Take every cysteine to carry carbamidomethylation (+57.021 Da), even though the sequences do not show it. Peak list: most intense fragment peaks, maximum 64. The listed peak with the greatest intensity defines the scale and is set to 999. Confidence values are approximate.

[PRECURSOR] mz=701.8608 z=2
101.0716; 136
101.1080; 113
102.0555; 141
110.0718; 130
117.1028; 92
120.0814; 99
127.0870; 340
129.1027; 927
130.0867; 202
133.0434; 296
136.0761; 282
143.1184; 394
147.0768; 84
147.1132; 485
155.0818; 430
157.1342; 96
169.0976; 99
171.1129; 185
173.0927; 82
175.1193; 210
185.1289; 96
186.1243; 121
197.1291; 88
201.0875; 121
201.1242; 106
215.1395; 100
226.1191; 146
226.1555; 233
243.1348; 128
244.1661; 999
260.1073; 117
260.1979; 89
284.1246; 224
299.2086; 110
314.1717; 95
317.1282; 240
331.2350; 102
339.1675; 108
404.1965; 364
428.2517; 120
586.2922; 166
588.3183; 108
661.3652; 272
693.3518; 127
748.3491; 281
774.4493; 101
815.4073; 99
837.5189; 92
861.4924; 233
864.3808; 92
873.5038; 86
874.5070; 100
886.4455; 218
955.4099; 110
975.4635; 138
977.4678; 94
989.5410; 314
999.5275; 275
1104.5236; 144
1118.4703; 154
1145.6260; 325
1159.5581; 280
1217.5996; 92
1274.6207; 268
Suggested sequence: KGLENLCALCPK
Posterior probability: 90%
Formula: C59H103N17O18S2
Mass error: -2.7 ppm
Protein: Melanotransferrin-like (LOC116303713, A0A6P8IS45)
Protein positions: 186-197
Observed mass: 1401.707 Da
Cleavage: one end was not made by the enzyme
Order taken from the database: N5-L6
Matched peaks:
* 101.1080 = a(1)
* 102.0555 = imm(E)
* 129.1027 = y(1)-H2O
* 130.0867 = y(1)-NH3
* 133.0434 = imm(C(cam))
* 147.1132 = y(1)
* 169.0976 = b(2)-NH3
* 186.1243 = b(2)
* 226.1555 = y(2)-H2O
* 244.1661 = y(2)
* 299.2086 = b(3)
* 404.1965 = y(3)
* 428.2517 = b(4)
* 588.3183 = y(5)
* 693.3518 = prec-NH3²⁺
* 748.3491 = y(6)
* 815.4073 = b(7)
* 886.4455 = b(8)
* 975.4635 = y(8)
* 999.5275 = b(9)
* 1104.5236 = y(9)
* 1159.5581 = b(10)
* 1217.5996 = y(10)
* 1274.6207 = y(11)

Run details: The sample material stems from Actinia fragacea. Proteins were subjected to digestion with trypsin. Fragmentation was carried out by HCD, with Q Exactive HF as the instrument.